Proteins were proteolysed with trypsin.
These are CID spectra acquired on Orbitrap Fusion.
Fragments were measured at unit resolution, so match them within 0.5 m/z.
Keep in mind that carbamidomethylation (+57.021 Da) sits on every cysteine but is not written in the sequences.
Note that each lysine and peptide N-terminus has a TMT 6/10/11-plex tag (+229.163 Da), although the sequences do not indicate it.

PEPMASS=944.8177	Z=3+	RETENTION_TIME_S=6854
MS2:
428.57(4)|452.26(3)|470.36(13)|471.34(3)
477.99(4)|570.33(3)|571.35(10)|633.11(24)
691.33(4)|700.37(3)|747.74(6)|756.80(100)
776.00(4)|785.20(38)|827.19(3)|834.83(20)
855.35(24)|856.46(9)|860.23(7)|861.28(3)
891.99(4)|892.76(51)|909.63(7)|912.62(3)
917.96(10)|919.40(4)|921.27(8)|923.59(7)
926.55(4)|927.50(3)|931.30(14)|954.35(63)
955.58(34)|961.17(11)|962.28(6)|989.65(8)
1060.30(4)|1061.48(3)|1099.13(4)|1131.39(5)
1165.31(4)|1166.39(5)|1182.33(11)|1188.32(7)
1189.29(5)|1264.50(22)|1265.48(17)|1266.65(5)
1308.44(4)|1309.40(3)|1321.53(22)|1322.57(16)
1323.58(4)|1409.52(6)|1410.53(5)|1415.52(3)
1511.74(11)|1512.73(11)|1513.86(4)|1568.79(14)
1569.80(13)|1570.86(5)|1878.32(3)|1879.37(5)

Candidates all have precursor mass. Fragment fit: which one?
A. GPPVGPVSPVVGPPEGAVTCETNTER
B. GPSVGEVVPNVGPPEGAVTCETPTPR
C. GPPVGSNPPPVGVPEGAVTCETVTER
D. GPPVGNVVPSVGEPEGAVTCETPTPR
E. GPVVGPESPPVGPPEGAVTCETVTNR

(B)

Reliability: 99%
Matched peaks: y4-H2O at 452.26; y4 at 470.36; b4 at 570.33; y5 at 571.35; b11++ at 633.11; y6 at 700.37; y14++ at 756.80; y15-H2O++ at 776.00; y15++ at 785.20; y16++ at 834.83; b7 at 855.35; b7 isotope at 856.46; y7 at 860.23; y7 isotope at 861.28; a8 at 926.55; y18-H2O++ or y18-NH3++ at 931.30; b8 at 954.35; y8 at 961.17; y8 isotope at 962.28; y19++ at 989.65; y9 at 1060.30; y9 isotope at 1061.48; b22++ at 1182.33; b11 or y25-H2O++ at 1264.50; b12 at 1321.53; b12 isotope at 1322.57; y14 at 1511.74; y14 isotope at 1512.73; y15 at 1568.79; y15 isotope at 1569.80